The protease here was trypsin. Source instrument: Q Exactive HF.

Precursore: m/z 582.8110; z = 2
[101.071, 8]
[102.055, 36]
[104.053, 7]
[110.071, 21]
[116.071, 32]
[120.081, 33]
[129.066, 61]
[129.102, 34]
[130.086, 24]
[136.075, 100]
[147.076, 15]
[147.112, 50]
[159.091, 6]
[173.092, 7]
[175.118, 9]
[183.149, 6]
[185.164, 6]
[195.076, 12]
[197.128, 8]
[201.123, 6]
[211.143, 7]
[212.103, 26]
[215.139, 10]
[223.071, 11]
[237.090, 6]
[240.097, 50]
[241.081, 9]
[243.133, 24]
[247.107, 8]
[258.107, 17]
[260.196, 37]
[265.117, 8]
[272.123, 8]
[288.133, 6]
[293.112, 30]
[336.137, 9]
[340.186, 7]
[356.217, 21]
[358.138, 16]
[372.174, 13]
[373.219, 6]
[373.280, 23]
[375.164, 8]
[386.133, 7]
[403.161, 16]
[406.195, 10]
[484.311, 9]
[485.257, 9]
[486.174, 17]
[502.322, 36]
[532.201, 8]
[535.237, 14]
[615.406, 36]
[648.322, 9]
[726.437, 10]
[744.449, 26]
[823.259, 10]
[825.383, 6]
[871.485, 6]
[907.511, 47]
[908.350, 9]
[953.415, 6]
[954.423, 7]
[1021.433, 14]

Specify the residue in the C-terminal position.
Residue: lysine (K).

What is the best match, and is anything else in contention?
EQYEIELLK
ID confidence: high, 99%

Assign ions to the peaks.
136.075 imm(Y), 240.097 b2-H2O, 147.112 y1, 907.511 y7, 260.196 y2, 102.055 a1, 502.322 y4, 615.406 y5, 129.102 y1-H2O, 293.112 internal-YE, 744.449 y6, 243.133 internal-EI, 130.086 y1-NH3, 373.280 y3, 356.217 internal-IEL, 258.107 b2, 403.161 b3-H2O, 535.237 internal-YEIE, 372.174 internal-EIE, 215.139 internal-EI-CO, 726.437 y6-H2O, 406.195 internal-YEI, 241.081 b2-NH3, 485.257 internal-EIEL, 484.311 y4-H2O, 265.117 internal-YE-CO, 101.071 imm(Q), 532.201 b4-H2O